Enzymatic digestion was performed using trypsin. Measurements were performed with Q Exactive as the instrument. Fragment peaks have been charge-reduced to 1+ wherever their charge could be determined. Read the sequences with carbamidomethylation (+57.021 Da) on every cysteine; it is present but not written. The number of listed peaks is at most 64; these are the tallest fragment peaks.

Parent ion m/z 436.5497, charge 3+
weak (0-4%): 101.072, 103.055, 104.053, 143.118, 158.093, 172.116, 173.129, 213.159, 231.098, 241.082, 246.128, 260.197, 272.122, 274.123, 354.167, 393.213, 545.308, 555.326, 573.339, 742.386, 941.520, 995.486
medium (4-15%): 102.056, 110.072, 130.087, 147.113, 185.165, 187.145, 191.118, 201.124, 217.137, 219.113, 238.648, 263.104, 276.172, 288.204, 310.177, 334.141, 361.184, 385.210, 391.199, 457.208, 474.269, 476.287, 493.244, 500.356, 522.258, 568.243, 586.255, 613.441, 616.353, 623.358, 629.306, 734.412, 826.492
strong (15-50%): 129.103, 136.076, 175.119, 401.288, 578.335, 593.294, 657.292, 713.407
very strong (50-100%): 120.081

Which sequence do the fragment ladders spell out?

The precursor's neutral mass is 1306.627 Da, given m/z 436.5497 and charge 3+.

The y-ion series, read from the C-terminus, with a start of 19.018 (water plus a proton):
y1 147.113: +128.095 = K
y2 310.177: +163.064 = Y
y3 457.208: +147.031 = M(+15.99)
y4 586.255: +129.047 = E
y5 657.292: +71.037 = A
MH+ - last y ion: 650.34 = an unread stretch

b series | from N-terminus | start H+ (1.007):
b2 276.172: +275.165 = tentatively F + K, order unknown
b3 391.199: +115.027 = D

Given the precursor mass, the b ion at 391.199 and the y ion at 657.292 break bonds that are 260.15 apart: tentatively F + L/I, order unknown

Result: <275.165>D<260.15>AEM[+15.9949]YK, incomplete where a mass is shown.

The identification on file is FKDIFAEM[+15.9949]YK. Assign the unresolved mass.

275.165 Da is FK, whose residues add up to 275.163.
260.15 Da is IF, whose residues add up to 260.152.
Peptide mass: 1306.627 Da (calculated).

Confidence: confident
Marked peaks: 147.113 [y1 +K], 310.177 [y2 +Y], 457.208 [y3 +M[+15.9949]], 586.255 [y4 +E], 657.292 [y5 +A], 276.172 [b2 +FK], 391.199 [b3 +D], 129.103 [y1-H2O], 130.087 [y1-NH3], 393.213 [y3-CH4SO], 522.258 [y4-CH4SO], 568.243 [y4-H2O], 593.294 [y5-CH4SO], 102.056 [immonium E], 104.053 [immonium M], 120.081 [immonium F], 136.076 [immonium Y]